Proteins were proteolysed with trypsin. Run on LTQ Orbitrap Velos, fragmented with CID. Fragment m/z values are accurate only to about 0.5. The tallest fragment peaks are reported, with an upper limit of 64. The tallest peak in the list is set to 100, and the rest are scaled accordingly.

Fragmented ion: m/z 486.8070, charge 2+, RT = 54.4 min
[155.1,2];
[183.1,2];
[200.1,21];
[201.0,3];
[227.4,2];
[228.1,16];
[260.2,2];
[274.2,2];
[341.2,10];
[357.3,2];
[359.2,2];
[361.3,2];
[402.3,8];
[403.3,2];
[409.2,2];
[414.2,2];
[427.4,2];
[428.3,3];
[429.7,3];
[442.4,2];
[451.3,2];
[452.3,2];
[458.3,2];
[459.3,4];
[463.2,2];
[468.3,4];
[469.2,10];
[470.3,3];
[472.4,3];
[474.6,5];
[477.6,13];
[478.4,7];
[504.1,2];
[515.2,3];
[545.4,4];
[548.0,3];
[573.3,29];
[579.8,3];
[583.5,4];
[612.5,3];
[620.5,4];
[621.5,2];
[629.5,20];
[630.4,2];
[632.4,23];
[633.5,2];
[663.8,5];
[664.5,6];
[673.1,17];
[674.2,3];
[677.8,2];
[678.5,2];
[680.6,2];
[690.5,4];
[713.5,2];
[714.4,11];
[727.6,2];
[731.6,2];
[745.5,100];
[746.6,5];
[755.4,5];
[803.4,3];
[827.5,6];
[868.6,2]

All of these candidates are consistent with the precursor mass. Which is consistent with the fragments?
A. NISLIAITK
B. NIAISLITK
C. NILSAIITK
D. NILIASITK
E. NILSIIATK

C: NILSAIITK. Matched b and y ions per candidate: 7 for A, 7 for B, 10 for C, 8 for D and 7 for E.

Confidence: 95%
Fragment ions: 200.1 a2, 228.1 b2, 341.2 b3, 428.3 b4, 477.6 parent-H2O^2+, 545.4 y5, 612.5 b6, 632.4 y6, 633.5 y6 iso1, 745.5 y7, 746.6 y7 iso1